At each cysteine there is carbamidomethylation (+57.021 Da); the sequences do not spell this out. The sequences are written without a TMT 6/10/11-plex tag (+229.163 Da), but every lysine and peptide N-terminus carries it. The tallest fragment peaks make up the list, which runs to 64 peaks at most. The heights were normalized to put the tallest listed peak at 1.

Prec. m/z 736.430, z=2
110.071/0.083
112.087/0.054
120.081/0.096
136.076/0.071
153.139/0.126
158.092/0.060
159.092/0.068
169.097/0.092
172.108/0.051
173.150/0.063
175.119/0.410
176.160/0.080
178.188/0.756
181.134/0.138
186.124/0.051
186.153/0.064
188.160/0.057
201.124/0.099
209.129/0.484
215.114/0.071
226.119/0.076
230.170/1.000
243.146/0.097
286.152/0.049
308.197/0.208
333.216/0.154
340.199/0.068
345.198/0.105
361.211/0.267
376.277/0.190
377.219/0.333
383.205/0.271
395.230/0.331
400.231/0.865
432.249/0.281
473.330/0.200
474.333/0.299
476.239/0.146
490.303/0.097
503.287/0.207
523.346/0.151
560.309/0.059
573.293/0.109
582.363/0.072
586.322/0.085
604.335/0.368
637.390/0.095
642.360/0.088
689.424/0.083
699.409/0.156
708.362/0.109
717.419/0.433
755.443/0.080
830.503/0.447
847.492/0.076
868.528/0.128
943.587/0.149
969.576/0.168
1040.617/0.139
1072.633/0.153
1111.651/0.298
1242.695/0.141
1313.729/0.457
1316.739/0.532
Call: MAATLILEPAGR, probability 0.99
Calculated monoisotopic mass: 1470.8431 Da; Observed mass: 1470.845 Da; Order not shown by the fragments: P9-G11
Peak assignments: 230.170 (tag ion) | 400.231 (y4) | 830.503 (b6) | 717.419 (b5) | 175.119 (y1) | 604.335 (b4) | 1111.651 (y11) | 432.249 (b2) | 383.205 (y4-17) | 361.211 (b1) | 503.287 (b3) | 969.576 (y9) | 699.409 (b5-18) | 333.216 (a1) | 1072.633 (b8) | 943.587 (b7) | 1040.617 (y10) | 868.528 (y8) | 169.097 (internal-PA) | 642.360 (y6) | 586.322 (b4-18) | 689.424 (a5) | 755.443 (y7) | 226.119 (internal-PAG) | 215.114 (y2-17) | 158.092 (y1-17) | 112.087 (imm. R-17) | 286.152 (y3-17)

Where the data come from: Taxon: Homo sapiens. Micro-dissected arteriolar rings lysed in urea/thiourea/CHAPS buffer, FASP tryptic digestion, TMT 10-plex labelling, pooled, high-pH reverse-phase offline fractionation, low-pH nano-LC-MS/MS with data-dependent top-15 HCD on Orbitrap. Protease used: trypsin. Mass spectrometer: Q Exactive. Fragmentation method: HCD.